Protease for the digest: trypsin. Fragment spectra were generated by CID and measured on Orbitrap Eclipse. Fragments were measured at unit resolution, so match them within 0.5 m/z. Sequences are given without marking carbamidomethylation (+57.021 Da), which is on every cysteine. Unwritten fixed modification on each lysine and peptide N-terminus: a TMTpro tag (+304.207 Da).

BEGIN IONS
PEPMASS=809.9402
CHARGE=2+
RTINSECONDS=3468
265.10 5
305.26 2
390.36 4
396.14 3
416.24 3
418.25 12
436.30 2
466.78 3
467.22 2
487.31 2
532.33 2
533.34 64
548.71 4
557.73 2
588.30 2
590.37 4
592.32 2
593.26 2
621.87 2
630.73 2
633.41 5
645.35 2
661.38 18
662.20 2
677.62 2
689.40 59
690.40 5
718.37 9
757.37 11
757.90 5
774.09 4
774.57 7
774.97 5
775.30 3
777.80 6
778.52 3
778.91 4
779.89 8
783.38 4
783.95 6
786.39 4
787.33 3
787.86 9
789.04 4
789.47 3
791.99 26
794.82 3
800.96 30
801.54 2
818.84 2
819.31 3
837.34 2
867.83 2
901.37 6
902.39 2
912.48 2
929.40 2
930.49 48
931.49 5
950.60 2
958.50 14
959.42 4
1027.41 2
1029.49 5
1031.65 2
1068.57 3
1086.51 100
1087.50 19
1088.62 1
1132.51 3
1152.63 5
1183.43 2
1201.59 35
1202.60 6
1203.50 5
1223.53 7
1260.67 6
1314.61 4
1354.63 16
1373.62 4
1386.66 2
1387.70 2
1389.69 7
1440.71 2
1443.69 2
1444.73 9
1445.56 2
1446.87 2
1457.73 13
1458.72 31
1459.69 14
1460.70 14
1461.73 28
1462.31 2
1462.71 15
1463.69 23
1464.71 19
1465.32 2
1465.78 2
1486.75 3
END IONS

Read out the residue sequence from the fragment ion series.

With m/z 809.9402 and charge 2+, the precursor has a neutral mass of 1617.866 Da.

y series, read from the C-terminus, beginning at water plus a proton (19.018):
y? 416.24: +397.22 = a stretch that the mass alone does not identify
y? 487.31: +71.07 = A
y? 588.30: +100.99 = T
y? 689.40: +101.10 = T
y? 958.50: +269.10 = a mass that would fit L/I + R
y? 1029.49: +70.99 = A
y? 1086.51: +57.02 = G
y? 1201.59: +115.08 = D
The gap from the last y ion to the whole peptide (MH+) is 417.28, which corresponds to L/I with the terminal +304.21

Reading from the N-terminal end, the b series starts at a proton (1.007):
b1 418.25: +417.24 = L/I with the terminal +304.21
b2 533.34: +115.09 = D
b3 590.37: +57.03 = G
b4 661.38: +71.01 = A
b5 718.37: +56.99 = G
b7 930.49: +212.12 = a mass that would fit D + P, or L/I + V
b9 1132.51: +202.02 = a mass that would fit A + M, or D + S, or T + T
b? 1260.67: +128.16 = a mass that would fit Q, or A + G
b? 1373.62: +112.95 = L/I
b? 1444.73: +71.11 = A
End of the b ladder to MH+ - H2O: 156.13 = R

b 1260.67 plus y 416.24 differs from the neutral mass plus two protons by 57.03 = G

Partial sequence: LDGAG[212.12 Da]TTAGLAR. Read L as L or I.

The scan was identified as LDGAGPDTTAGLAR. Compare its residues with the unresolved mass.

- PD: calculated 212.080, observed 212.12
The whole peptide comes to 1617.865 Da, against 1617.866 measured.

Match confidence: secure
Peak labels: 416.24: y4, 487.31: y5, 588.30: y6, 689.40: y7, 958.50: y10, 1029.49: y11, 1086.51: y12, 1201.59: y13, 418.25: b1, 533.34: b2, 590.37: b3, 661.38: b4, 718.37: b5, 930.49: b7, 1132.51: b9, 1260.67: b11, 1373.62: b12, 1444.73: b13, 786.39: y8-18, 1068.57: y12-18, 912.48: b7-18, 390.36: a1, 633.41: a4, 800.96: prec-18(2+), 662.20: b4 13C, 931.49: b7 13C, 959.42: y10 13C, 1087.50: y12 13C, 1202.60: y13 13C, 1445.56: b13 13C